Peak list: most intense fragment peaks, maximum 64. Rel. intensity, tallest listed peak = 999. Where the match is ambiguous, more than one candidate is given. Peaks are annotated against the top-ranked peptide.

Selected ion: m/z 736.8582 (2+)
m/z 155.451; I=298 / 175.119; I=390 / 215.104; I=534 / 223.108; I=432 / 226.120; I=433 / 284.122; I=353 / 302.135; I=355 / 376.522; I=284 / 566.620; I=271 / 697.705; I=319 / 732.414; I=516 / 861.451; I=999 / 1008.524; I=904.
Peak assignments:
y1 175.119
y6 732.414
y7 861.451
y8 1008.524
b2 215.104
b3 302.135
b3-18 284.122
Candidates, best first:
1. VDSYFEALEMIR (0.99)
Modified residues: none; Molecular formula: C66H101N15O21S; Theoretical neutral mass: 1471.7017 Da; Bond coverage: 6 of 11; Protein's organism: Cupriavidus metallidurans; Measured neutral mass: 1471.702 Da; Specificity: one end was not made by the enzyme; Order not shown by the fragments: V1-D2, A7-I11

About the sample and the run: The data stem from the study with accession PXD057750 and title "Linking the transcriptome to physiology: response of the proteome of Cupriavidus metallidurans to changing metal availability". The biological source of the sample is Cupriavidus metallidurans CH34. Sample details: medium: Tris-buffered mineral salt medium with sodium gluconate. Digestion: trypsin. Setup: Orbitrap Exploris 480, HCD.